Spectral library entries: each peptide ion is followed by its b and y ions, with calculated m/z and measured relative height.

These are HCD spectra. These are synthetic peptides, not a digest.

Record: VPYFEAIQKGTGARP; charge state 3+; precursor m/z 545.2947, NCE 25
197.1284/22 b2 | 343.7008/7 y7^2
360.1918/4 b3 | 400.2303/4 y4
499.7907/11 y10^2 | 501.2780/4 y5
507.2602/4 b4 | 558.2994/33 y6
564.3120/22 y11^2 | 637.8462/59 y12^2
686.3944/7 y7 | 707.3399/4 b6
719.3779/100 y13^2 | 767.9042/63 y14^2
820.4240/4 b7

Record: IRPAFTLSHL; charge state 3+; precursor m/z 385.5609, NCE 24
132.1019/76 y1 | 219.6448/4 b4^2
235.1421/5 y4^2 | 269.1608/27 y2
270.1924/11 b2 | 285.6659/15 y5^2
293.1790/11 b5^2 | 343.7029/16 b6^2
356.1928/59 y3 | 359.2001/3 y6^2
438.2823/100 b4 | 443.2451/3 y8^2
469.2769/61 y4 | 512.2903/10 b9^2
521.2957/9 y9^2 | 570.3246/68 y5
585.3508/78 b5 | 686.3984/19 b6
717.3930/3 y6

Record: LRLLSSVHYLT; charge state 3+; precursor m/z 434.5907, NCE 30
120.0655/65 y1 | 270.1924/13 b2
292.2000/5 b5^2 | 383.2765/29 b3
453.7796/100 b8^2 | 496.3606/21 b4
533.2719/5 y4 | 535.3113/24 b9^2
583.3926/5 b5 | 591.8533/5 b10^2
632.3402/3 y5 | 670.4246/9 b6
719.3723/5 y6 | 769.4930/73 b7
806.4043/5 y7 | 906.5519/12 b8

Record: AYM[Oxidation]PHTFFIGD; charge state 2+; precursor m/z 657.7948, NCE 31
134.0448/49 y1 | 191.0663/75 y2
235.1077/15 b2 | 304.1503/17 y3
382.1431/13 b3 | 432.6891/6 b7^2
451.2187/4 y4 | 506.2233/2 b8^2
616.2548/10 b5 | 717.3025/12 b6
836.3937/12 y7 | 864.3709/35 b7
933.4465/16 y8 | 1011.4393/100 b8
1080.4819/8 y9 | 1124.5233/17 b9
1181.5448/2 b10

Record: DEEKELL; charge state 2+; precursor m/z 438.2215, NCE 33
132.1019/100 y1 | 245.0768/76 b2
245.1860/10 y2 | 374.1194/23 b3
374.2286/2 y3 | 502.2144/6 b4
502.3235/25 y4 | 631.2570/24 b5
631.3661/30 y5 | 744.3410/10 b6
760.4087/2 y6